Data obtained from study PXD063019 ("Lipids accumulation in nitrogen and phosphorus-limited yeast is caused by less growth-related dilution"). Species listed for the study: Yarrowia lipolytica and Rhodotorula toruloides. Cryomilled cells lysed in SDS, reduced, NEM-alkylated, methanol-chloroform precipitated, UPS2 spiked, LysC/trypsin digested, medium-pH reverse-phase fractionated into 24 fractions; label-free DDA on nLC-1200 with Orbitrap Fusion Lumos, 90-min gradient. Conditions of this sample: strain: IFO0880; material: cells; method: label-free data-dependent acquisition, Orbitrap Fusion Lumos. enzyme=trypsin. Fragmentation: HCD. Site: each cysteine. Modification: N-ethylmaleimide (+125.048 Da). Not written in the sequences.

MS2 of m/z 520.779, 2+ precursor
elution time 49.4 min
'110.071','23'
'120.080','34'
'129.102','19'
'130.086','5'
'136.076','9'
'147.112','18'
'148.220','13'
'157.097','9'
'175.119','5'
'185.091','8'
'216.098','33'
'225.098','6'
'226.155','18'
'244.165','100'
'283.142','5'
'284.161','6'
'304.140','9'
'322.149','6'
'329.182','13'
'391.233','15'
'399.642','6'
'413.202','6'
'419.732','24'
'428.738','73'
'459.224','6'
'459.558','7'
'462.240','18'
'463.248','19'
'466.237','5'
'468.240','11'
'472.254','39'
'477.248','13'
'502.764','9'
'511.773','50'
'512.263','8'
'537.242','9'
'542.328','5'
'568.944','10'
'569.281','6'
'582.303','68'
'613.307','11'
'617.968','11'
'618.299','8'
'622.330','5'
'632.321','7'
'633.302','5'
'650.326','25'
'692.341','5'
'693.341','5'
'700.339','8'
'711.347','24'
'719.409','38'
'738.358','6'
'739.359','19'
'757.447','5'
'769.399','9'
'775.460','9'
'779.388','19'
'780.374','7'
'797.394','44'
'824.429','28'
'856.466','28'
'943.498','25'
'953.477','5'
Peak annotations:
244.165	y2
428.738	y7^2
511.773	parent-18^2
797.394	b7
472.254	y8^2
719.409	y6
120.080	imm(F)
216.098	internal-TN
856.466	y7
943.498	y8
650.326	b6
419.732	y7-18^2
110.071	imm(H)
129.102	y1-18
463.248	y8-18^2
779.388	b7-18
226.155	y2-18
147.112	y1
391.233	y3
329.182	internal-TNI
769.399	a7
304.140	b3-18
157.097	a2
537.242	b5
185.091	b2
512.263	parent-17^2
780.374	b7-17
632.321	b6-18
322.149	b3
225.098	internal-SH
622.330	a6
633.302	b6-17
466.237	internal-HTNI
130.086	y1-17
Candidate: PSHTNIFPK 0.99
Mods: none
Formula: C48H73N13O13
Calculated monoisotopic mass: 1039.5451 Da
Matched intensity: 69%
Bonds covered: 7 of 8
Precursor neutral mass: 1039.543 Da